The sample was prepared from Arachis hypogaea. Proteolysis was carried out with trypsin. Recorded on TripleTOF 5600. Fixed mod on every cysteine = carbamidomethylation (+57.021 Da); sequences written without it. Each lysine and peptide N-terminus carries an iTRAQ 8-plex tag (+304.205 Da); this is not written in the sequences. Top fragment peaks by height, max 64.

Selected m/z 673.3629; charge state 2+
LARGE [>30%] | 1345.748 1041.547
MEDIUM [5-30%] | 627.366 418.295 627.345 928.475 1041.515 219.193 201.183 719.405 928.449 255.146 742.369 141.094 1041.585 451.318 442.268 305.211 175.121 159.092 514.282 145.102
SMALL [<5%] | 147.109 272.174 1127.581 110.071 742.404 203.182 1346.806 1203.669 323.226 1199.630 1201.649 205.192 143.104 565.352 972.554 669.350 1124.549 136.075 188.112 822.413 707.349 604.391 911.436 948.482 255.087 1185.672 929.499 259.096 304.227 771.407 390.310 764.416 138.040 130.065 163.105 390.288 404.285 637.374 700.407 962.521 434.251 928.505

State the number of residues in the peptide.
9 residues.

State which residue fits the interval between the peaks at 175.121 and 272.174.
The gap amounts to 97.053; the matching residue is proline (P) at residue mass 97.053.

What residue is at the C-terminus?
Arginine, i.e. R.

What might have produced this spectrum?
LWDLGGQPR
Estimated confidence: 0.99

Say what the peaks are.
159.092 immonium W; 175.121 y1; 255.146 y2-NH3; 272.174 y2; 390.310 a1; 418.295 b1; 514.282 y5; 604.391 b2; 627.366 y6; 719.405 b3; 742.404 y7; 911.436 y8-NH3; 928.475 y8

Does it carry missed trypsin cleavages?
Missed cleavages: none.

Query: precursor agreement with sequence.
A theoretical m/z of 673.3801 puts the error at -25.6 ppm.

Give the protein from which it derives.
ADP-ribosylation factor-like protein 8A (Ahy_B05g079696, A0A444ZAM2), residues 128 to 136 (shared; other genes: 3).